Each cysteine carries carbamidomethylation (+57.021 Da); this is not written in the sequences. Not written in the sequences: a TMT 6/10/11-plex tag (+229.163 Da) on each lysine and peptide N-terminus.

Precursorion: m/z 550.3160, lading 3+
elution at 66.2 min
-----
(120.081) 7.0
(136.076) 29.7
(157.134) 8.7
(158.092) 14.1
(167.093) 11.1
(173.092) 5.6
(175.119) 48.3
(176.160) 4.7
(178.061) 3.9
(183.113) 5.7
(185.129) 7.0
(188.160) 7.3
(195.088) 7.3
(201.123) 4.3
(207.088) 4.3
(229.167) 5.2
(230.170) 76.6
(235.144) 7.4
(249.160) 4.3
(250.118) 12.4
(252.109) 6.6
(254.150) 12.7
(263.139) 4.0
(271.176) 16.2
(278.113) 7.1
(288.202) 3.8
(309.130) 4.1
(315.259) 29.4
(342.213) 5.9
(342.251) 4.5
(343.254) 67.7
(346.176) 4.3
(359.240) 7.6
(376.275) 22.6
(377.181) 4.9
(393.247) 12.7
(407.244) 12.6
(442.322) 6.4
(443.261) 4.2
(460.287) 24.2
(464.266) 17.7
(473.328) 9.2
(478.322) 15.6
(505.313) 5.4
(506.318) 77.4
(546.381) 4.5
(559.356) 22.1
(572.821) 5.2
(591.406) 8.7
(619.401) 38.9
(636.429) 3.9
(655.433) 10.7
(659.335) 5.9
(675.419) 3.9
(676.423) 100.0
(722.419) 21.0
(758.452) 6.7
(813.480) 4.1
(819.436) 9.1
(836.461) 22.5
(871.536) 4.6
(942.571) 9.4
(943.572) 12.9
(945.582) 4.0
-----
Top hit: LYLGHNYVTAIR
Conf.: very high
Close rivals: nothing close
Mods: only the fixed ones
Chemical formula: C74[13C]4H122N19[15N]O19
Error: -2.3 ppm
Cleavages seen: 11 of 11
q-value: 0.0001
From protein: Serotransferrin (Tf, Q921I1)
Order not fixed by the main ion series: none
Fragment annotation: 136.076: imm. Y | 157.134: AI-CO internal | 158.092: y1-NH3 | 167.093: GH-CO internal | 173.092: TA internal | 175.119: y1 | 183.113: VT-H2O internal | 185.129: AI internal | 195.088: GH internal | 201.123: VT internal | 230.170: tag ion | 235.144: YV-CO internal | 250.118: NY-CO internal | 252.109: HN internal | 263.139: YV internal | 271.176: y2-NH3 | 278.113: NY internal | 288.202: y2 | 309.130: GHN internal | 315.259: a1 | 342.213: y3-NH3 | 343.254: b1 | 359.240: y3 | 377.181: NYV internal | 407.244: b5++ | 443.261: y4-NH3 | 460.287: y4 | 464.266: b6++ | 478.322: a2 | 506.318: b2 | 559.356: y5 | 591.406: a3 | 619.401: b3 | 676.423: b4 | 722.419: y6 | 813.480: b5 | 819.436: y7-NH3 | 836.461: y7

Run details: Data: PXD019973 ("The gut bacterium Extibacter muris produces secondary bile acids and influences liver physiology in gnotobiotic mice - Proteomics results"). Sample origin: Mus musculus. Sample conditions: material: liver. Proteins were cut into peptides with trypsin. The measurements were made on Q Exactive HF.